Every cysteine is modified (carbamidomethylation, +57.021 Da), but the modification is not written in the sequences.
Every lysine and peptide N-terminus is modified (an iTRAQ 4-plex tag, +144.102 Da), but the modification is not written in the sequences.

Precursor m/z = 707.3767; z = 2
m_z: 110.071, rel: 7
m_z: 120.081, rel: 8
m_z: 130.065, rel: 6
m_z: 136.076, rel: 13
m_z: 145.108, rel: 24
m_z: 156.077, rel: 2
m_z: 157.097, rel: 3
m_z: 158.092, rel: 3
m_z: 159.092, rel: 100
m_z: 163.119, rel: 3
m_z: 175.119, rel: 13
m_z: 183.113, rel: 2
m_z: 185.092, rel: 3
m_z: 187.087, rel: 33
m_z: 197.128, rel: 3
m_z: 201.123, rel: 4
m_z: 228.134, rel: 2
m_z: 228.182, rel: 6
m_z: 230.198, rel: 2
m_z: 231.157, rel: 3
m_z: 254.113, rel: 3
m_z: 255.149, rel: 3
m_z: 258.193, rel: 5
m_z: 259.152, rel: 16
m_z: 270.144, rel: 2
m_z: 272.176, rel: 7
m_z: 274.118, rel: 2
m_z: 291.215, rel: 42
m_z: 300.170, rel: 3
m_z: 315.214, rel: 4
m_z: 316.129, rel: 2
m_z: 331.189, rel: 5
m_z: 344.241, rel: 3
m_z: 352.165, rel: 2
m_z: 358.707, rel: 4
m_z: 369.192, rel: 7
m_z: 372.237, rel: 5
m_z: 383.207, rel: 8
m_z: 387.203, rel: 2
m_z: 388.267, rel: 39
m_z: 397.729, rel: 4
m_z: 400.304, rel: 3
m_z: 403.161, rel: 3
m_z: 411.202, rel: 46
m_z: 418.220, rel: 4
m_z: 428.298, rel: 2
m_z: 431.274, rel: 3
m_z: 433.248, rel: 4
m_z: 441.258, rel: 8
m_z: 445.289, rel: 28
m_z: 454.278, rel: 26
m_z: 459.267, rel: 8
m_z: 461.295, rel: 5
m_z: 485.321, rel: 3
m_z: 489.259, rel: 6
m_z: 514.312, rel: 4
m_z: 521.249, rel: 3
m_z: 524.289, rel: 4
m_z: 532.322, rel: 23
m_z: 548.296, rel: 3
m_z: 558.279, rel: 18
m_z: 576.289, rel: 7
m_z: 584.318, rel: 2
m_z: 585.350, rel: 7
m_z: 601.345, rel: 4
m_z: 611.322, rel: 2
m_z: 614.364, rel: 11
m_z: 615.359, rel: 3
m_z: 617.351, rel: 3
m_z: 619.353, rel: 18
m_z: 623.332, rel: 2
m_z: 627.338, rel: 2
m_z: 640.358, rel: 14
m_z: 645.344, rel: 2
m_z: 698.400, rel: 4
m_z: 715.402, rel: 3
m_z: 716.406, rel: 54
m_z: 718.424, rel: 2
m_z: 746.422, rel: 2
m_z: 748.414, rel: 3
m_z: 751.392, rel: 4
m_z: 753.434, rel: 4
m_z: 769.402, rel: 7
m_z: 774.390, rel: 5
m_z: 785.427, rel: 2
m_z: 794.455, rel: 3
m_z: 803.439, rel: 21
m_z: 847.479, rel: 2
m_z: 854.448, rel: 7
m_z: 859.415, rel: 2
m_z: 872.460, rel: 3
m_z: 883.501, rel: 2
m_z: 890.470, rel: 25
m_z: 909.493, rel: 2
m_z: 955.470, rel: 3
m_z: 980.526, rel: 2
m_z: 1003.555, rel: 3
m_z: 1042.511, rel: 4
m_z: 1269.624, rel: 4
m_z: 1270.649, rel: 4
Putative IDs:
1) NLSWEWYK	99%
Mods: only the fixed ones | Chemical formula: C63[13C]6H96N14[15N]2O16 | Monoisotopic mass: 1412.7332 Da | Bond coverage: 7 of 7 | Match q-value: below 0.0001 | Source protein: Intermembrane lipid transfer protein VPS13A (Vps13a, Q5H8C4) | Position in protein: 1294-1301 | Species: Mus musculus | Precursor neutral mass: 1412.739 Da | Order taken from the database: none
Identified fragments: y1 291.22, y2 454.28, y3 640.36, y4 769.40, y5 955.47, y6 1042.51, b1 259.15, b2 372.24, b3 459.27, b4 645.34, b5 774.39, y3-NH3 623.33, y4-H2O 751.39, b3-H2O 441.26, b4-H2O 627.34, a1 231.16, a2 344.24, a3 431.27, a4 617.35, int(LSW-H2O) 369.19, int(LSW) 387.20, int(SWE) 403.16, Y immonium 136.08, W immonium 159.09, whole tag 145.11

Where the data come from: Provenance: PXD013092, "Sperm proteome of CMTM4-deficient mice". The sample is from Mus musculus. Recorded for this sample: material: sperm; itraq mix: Cmtm4 knockout and wild type. The digest was prepared with trypsin. Recorded on Q Exactive.